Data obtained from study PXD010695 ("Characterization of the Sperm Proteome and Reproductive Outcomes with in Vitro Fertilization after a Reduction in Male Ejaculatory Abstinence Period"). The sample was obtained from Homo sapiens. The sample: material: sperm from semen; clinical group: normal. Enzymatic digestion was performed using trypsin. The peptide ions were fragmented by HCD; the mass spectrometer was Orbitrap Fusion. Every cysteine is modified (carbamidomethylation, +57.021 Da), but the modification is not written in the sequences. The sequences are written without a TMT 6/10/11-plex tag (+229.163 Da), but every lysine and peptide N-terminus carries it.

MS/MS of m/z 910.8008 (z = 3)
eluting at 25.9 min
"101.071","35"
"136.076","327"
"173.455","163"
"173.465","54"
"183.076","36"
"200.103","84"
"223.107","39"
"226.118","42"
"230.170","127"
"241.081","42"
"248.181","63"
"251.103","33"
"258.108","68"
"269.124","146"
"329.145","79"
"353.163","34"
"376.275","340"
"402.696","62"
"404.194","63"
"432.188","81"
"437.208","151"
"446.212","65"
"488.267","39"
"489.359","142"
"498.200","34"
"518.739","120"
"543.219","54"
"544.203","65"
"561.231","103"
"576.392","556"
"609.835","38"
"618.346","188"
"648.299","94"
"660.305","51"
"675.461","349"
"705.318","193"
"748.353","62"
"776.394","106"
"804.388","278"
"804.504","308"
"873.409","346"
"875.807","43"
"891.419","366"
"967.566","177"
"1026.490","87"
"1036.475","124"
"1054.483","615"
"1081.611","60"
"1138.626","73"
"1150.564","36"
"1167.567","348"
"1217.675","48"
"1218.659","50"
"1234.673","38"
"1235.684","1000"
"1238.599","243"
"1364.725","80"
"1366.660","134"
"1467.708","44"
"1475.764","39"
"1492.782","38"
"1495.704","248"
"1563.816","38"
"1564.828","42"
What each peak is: immonium Q 101.071, immonium Y 136.076, internal AQ 200.103, internal SY-CO 223.107, intact tag 230.170, internal SY 251.103, internal QE 258.108, internal PGN 269.124, internal AQE 329.145, y1 376.275, internal PGNY 432.188, b3 488.267, y2 489.359, internal PGNYE 561.231, y3 576.392, y9-NH3++ 609.835, y9++ 618.346, b4 648.299, y4 675.461, b5 705.318, a6 776.394, b6 804.388, y5 804.504, b7-H2O 873.409, b7 891.419, y6 967.566, a8 1026.490, b8-H2O 1036.475, b8 1054.483, y7 1081.611, y8 1138.626, b9 1167.567, y9-H2O 1217.675, y9-NH3 1218.659, y9 1235.684, b10 1238.599, y10 1364.725, b11 1366.660, a12 1467.708, y11-NH3 1475.764, y11 1492.782, b12 1495.704, y12 1563.816, y12 isotope 1564.828
Best hit: NGSCGVSYIAQEPGNYEVSIK (confidence 0.99)
Mods: only the fixed ones
Formula: C113[13C]8H190N28[15N]2O39S
Theoretical neutral mass: 2729.3736 Da
Precursor error: +2.5 ppm
Matched intensity: 86%
Bonds covered: 18 of 20
Source protein: Filamin-B (FLNB, O75369)
Location: 2245-2265